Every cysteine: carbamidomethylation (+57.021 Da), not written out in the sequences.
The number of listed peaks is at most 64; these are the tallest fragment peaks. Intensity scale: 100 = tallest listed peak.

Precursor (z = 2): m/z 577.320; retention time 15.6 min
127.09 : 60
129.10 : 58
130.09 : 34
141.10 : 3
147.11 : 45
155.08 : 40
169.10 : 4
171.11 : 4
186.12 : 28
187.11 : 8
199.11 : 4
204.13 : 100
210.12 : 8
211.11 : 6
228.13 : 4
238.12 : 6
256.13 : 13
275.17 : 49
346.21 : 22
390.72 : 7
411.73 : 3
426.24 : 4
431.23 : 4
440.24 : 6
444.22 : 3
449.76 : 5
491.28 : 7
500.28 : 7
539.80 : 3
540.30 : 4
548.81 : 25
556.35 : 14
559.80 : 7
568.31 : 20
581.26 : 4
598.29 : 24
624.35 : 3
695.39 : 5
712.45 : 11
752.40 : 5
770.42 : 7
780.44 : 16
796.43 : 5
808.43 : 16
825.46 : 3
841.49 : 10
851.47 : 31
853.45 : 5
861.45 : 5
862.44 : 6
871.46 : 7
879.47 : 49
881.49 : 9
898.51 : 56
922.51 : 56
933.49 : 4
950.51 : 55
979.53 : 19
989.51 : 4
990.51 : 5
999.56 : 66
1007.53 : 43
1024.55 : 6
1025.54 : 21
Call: GPTGERPLAAGK, 0.99
Calculated mass: 1152.6251 Da
Share of listed intensity explained: 90%
Observed mass: 1152.625 Da
Residues whose order the peaks leave open: P7-L8
Peak labels:
m/z 127.09: a2
m/z 129.10: y1-H2O
m/z 130.09: y1-NH3
m/z 147.11: y1
m/z 155.08: b2
m/z 171.11: PT-CO internal
m/z 186.12: y2-H2O
m/z 187.11: y2-NH3
m/z 199.11: PT internal
m/z 204.13: y2
m/z 228.13: a3
m/z 238.12: b3-H2O
m/z 256.13: b3
m/z 275.17: y3
m/z 346.21: y4
m/z 431.23: b9-H2O²⁺
m/z 440.24: b9²⁺
m/z 444.22: TGER internal
m/z 449.76: y9²⁺
m/z 491.28: y10-H2O²⁺
m/z 500.28: y10²⁺
m/z 539.80: y11-H2O²⁺
m/z 540.30: y11-H2O²⁺ isotope
m/z 548.81: y11²⁺
m/z 556.35: y6
m/z 568.31: parent-H2O²⁺
m/z 581.26: b6-NH3
m/z 598.29: b6
m/z 712.45: y7
m/z 780.44: a8
m/z 808.43: b8
m/z 841.49: y8
m/z 851.47: a9
m/z 861.45: b9-H2O
m/z 862.44: b9-NH3
m/z 879.47: b9
m/z 881.49: y9-NH3
m/z 898.51: y9
m/z 922.51: a10
m/z 950.51: b10
m/z 979.53: a11
m/z 989.51: b11-H2O
m/z 990.51: b11-NH3
m/z 999.56: y10
m/z 1007.53: b11

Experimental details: Recorded for this sample: run type: standard. The fragmentation method was HCD. These are synthetic peptides, not a digest.